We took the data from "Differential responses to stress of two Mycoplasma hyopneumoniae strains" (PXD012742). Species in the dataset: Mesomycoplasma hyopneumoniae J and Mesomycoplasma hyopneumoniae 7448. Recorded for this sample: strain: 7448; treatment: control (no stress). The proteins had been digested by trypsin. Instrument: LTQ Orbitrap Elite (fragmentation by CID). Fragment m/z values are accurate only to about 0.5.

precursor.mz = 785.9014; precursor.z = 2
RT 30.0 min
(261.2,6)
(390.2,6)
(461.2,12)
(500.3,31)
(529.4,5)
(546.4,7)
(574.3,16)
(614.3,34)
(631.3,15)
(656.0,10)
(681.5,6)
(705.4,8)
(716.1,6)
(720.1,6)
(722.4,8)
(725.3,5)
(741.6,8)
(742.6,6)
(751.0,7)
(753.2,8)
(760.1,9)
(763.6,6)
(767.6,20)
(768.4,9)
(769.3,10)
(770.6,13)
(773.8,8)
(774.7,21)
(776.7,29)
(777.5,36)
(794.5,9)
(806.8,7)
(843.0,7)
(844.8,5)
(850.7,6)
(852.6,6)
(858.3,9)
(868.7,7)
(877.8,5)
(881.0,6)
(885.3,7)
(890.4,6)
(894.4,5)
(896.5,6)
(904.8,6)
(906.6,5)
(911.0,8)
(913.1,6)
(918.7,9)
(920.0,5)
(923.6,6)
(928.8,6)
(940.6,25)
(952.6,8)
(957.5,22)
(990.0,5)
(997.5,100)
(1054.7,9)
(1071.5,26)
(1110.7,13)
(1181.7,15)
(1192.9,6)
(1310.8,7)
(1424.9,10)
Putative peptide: FIEALGYYNPQQK
How sure: 0.99
Modified residues: none; Precursor mass error: +3.5 ppm; Share of listed intensity explained: 55%; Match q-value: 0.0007; Measured neutral mass: 1569.788 Da
Peak labels:
(261.2,6) b(2)
(390.2,6) b(3)
(461.2,12) b(4)
(500.3,31) y(4)
(529.4,5) unassigned
(546.4,7) a(5)
(574.3,16) b(5)
(614.3,34) y(5)
(631.3,15) b(6)
(656.0,10) y(11)++
(681.5,6) unassigned
(705.4,8) unassigned
(716.1,6) unassigned
(720.1,6) unassigned
(722.4,8) unassigned
(725.3,5) unassigned
(741.6,8) unassigned
(742.6,6) unassigned
(751.0,7) unassigned
(753.2,8) unassigned
(760.1,9) unassigned
(763.6,6) unassigned
(767.6,20) unassigned
(768.4,9) unassigned
(769.3,10) unassigned
(770.6,13) unassigned
(773.8,8) unassigned
(774.7,21) unassigned
(776.7,29) unassigned
(777.5,36) y(6)
(794.5,9) b(7)
(806.8,7) unassigned
(843.0,7) unassigned
(844.8,5) unassigned
(850.7,6) unassigned
(852.6,6) unassigned
(858.3,9) unassigned
(868.7,7) unassigned
(877.8,5) unassigned
(881.0,6) unassigned
(885.3,7) unassigned
(890.4,6) unassigned
(894.4,5) unassigned
(896.5,6) unassigned
(904.8,6) unassigned
(906.6,5) unassigned
(911.0,8) unassigned
(913.1,6) unassigned
(918.7,9) unassigned
(920.0,5) unassigned
(923.6,6) y(7)-NH3
(928.8,6) unassigned
(940.6,25) y(7)
(952.6,8) unassigned
(957.5,22) b(8)
(990.0,5) unassigned
(997.5,100) y(8)
(1054.7,9) b(9)-NH3
(1071.5,26) b(9)
(1110.7,13) y(9)
(1181.7,15) y(10)
(1192.9,6) unassigned
(1310.8,7) y(11)
(1424.9,10) b(12)